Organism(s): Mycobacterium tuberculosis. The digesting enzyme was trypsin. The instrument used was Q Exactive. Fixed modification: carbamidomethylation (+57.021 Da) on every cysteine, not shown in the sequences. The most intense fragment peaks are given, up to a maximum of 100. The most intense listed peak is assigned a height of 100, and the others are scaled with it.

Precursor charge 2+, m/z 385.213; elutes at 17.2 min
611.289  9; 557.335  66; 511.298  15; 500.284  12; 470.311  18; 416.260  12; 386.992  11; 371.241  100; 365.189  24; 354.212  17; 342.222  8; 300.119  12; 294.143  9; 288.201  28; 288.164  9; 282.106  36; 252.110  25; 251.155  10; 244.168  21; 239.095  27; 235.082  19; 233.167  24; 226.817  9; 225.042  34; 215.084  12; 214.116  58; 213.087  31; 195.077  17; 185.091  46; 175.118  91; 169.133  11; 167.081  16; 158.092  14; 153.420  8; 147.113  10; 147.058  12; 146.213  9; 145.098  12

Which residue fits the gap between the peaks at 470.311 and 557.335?
Difference 87.024, in line with serine (S) (residue mass 87.032).

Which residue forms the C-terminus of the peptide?
R (arginine).

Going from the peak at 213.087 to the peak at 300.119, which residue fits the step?
The residue mass of serine (S) is 87.032, which matches the gap of 87.032.

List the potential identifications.
DPSVPVR (confidence 95%)

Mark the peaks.
158.092: y1-NH3, 175.118: y1, 185.091: a2, 195.077: b2-H2O, 213.087: b2, 282.106: b3-H2O, 300.119: b3, 354.212: y3-NH3, 371.241: y3, 470.311: y4, 557.335: y5

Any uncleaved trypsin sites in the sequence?
None.

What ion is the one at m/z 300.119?
What appears at m/z 300.119 is b3, namely the first 3 residues (DPS), charge 1+.

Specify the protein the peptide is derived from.
methylmalonate-semialdehyde dehydrogenase (CoA acylating) (mmsA, A0A045J9H4), residues 179 to 185 (other genes whose proteins hold it: 2).

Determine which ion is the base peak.
The annotation at m/z 371.241 is y3, which stands for the last 3 residues (PVR), charge 1+.